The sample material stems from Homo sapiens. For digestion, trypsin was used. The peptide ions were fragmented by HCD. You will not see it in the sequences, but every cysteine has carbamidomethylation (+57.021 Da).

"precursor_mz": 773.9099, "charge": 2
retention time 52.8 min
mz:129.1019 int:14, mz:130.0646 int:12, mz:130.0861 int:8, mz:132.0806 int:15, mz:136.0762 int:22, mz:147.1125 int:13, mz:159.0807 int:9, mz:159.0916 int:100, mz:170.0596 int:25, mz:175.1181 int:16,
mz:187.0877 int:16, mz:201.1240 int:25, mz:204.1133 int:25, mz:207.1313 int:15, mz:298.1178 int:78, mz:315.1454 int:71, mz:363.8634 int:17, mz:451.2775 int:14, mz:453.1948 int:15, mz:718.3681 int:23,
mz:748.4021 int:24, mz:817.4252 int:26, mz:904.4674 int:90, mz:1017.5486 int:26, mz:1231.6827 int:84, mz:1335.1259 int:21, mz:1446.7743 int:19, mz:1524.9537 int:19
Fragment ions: 147.1125 is y1 +K; 718.3681 is y6; 817.4252 is y7 +V; 904.4674 is y8 +S; 1017.5486 is y9 +L; 1231.6827 is y11 +TL; 315.1454 is b2 +WQ; 129.1019 is y1-H2O; 130.0861 is y1-NH3; 298.1178 is b2-NH3; 201.1240 is int. LS; 159.0916 is imm. W
Peptide call: WQTLLSVDDLVEK at M+1 [good]
Elemental formula: C70H112N16O23
Order not fixed by the main ion series: W1-Q2, T3-L4, D8-E12